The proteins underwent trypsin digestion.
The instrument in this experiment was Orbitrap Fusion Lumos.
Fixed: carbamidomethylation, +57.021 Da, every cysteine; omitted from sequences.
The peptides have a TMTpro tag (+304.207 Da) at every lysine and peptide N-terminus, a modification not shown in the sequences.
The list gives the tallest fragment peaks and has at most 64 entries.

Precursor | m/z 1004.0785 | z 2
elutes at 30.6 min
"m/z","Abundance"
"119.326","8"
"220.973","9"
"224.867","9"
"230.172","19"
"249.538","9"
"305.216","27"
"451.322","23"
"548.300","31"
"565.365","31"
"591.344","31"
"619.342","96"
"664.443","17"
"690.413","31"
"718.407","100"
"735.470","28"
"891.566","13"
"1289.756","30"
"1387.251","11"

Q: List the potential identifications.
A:
  ENAVPATEGVAVNK (prob. 99%)

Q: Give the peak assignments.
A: b4 = 718.407 | b3 = 619.342 | a4 = 690.413 | a3 = 591.344 | b2 = 548.300 | y2 = 565.365 | y10 = 1289.756 | y4 = 735.470 | tag ion = 305.216 | y1 = 451.322 | y3 = 664.443 | y6 = 891.566

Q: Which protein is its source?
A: TSC22 domain family protein 1 (Tsc22d1, E9QLZ1), residues 438 to 451.